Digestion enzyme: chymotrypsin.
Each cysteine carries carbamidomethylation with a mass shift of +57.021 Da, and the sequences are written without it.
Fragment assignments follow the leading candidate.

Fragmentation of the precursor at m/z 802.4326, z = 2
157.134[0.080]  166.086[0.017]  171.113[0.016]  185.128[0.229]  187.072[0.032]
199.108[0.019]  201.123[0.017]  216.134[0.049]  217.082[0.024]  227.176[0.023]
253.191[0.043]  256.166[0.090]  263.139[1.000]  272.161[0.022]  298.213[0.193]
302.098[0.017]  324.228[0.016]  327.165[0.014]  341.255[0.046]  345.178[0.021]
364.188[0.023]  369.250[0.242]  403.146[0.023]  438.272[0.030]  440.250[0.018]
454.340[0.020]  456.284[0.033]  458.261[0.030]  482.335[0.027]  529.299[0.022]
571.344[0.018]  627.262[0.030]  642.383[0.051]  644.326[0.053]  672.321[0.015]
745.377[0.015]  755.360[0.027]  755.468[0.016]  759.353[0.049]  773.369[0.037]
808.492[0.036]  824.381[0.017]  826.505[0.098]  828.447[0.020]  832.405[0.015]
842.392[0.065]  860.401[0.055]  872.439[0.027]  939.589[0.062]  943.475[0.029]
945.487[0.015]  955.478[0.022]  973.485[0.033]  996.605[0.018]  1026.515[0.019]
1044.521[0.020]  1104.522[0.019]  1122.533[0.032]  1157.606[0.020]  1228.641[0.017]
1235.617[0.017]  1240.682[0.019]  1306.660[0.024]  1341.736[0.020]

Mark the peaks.
157.134 a2 | 166.086 y1 | 171.113 internal LG | 185.128 b2 | 187.072 internal GE | 199.108 internal TP | 201.123 internal IS | 216.134 internal SK | 217.082 internal DT | 256.166 internal AIA | 263.139 y2 | 272.161 internal AIS | 298.213 b3 | 302.098 internal GED | 327.165 internal SKE-H2O | 341.255 a4 | 345.178 internal SKE | 364.188 y3 | 369.250 b4 | 403.146 internal GEDT | 454.340 a5 | 458.261 internal ISKE | 482.335 b5 | 808.492 b8-H2O | 826.505 b8 | 939.589 b9 | 996.605 b10 | 1104.522 y10-H2O | 1122.533 y10 | 1235.617 y11 | 1240.682 b12 | 1306.660 y12 | 1341.736 b13

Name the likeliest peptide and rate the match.
IAIAISKELGEDTPF
ID confidence: 0.99